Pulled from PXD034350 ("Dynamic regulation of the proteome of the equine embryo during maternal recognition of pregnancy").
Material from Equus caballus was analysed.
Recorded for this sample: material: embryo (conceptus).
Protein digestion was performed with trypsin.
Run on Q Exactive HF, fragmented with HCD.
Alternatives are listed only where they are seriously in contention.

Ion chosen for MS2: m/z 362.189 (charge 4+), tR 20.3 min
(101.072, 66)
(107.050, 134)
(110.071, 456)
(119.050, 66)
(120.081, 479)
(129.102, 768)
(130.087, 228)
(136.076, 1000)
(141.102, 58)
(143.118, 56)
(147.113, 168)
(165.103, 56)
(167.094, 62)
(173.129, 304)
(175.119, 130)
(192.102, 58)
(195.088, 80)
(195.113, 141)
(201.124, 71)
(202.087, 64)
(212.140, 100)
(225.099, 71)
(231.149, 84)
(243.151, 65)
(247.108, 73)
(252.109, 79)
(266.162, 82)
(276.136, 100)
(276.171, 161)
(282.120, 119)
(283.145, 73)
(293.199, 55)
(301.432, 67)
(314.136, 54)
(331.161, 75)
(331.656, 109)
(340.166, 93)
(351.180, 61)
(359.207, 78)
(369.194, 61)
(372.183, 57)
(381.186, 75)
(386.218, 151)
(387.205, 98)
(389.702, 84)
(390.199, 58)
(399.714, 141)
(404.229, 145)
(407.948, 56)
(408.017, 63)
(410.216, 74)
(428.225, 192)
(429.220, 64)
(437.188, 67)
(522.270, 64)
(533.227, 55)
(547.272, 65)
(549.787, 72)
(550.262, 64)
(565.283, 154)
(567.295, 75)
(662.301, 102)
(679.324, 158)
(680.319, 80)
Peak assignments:
- 147.11: y1 +K
- 428.23: y4 +SGH
- 565.28: y5 +H
- 283.15: y5++
- 679.32: y6 +N
- 340.17: y6++
- 389.70: y7++ +V
- 276.17: b2 +KF
- 404.23: b3 +Q
- 567.30: b4 +Y
- 129.10: y1-H2O
- 130.09: y1-NH3
- 266.16: y2-H2O
- 410.22: y4-H2O
- 547.27: y5-H2O
- 662.30: y6-NH3
- 331.16: y6-H2O++
- 331.66: y6-NH3++
- 381.19: y7-NH3++
- 386.22: b3-H2O
- 387.21: b3-NH3
- 550.26: b4-NH3
- 167.09: int GH-CO
- 173.13: int TV-CO
- 195.09: int GH
- 201.12: int TV
- 225.10: int HS
- 252.11: int NH
- 276.14: int FQ
- 282.12: int HSG
- 351.18: int VNH
- 101.07: immonium Q
- 110.07: immonium H
- 120.08: immonium F
- 136.08: immonium Y
Possible peptides:
  KFQYTVNHSGHK: near certain, 99%
Modified residues: none; Elemental formula: C65H96N20O18; Monoisotopic mass: 1444.7211 Da; Bond coverage: 8 of 11; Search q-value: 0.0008